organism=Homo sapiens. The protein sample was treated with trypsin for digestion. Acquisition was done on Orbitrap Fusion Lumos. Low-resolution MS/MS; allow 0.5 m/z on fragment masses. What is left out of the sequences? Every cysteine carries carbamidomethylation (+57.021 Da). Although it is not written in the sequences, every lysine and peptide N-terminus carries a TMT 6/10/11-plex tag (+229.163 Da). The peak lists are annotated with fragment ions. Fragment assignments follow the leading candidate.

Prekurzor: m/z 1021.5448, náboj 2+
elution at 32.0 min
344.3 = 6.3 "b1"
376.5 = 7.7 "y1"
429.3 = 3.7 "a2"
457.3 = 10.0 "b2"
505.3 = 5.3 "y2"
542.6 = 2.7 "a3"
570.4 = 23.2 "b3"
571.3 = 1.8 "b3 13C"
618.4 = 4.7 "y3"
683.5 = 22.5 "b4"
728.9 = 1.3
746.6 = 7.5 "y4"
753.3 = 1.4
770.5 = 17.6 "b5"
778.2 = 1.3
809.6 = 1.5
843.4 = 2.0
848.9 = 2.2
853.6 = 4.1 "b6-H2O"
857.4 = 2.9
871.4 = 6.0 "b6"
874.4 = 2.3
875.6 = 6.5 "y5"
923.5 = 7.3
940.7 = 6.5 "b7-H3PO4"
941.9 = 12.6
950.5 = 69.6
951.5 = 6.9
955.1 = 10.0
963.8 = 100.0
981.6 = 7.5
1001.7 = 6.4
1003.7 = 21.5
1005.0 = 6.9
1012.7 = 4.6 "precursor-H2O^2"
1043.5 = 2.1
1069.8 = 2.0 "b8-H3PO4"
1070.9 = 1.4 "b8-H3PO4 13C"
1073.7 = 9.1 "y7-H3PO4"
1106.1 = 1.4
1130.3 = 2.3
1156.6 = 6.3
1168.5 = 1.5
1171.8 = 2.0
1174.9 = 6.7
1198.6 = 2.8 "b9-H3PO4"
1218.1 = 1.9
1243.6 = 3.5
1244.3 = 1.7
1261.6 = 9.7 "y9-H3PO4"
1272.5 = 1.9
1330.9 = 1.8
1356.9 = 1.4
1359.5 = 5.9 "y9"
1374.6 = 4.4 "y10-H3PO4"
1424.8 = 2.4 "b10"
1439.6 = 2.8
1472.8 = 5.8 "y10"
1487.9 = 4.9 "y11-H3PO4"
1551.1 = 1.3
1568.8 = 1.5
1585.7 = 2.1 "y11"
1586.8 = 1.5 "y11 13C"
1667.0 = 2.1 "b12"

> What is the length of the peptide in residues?
The peptide has 13 residues.

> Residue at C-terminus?
Lysine, symbol K.

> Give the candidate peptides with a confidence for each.
NLLLSTS[Phospho]EEQIEK, good

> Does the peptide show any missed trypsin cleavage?
None were missed.

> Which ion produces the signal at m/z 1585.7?
The ion y11 accounts for m/z 1585.7: the last 11 residues (LLSTSEEQIEK), charge 1+.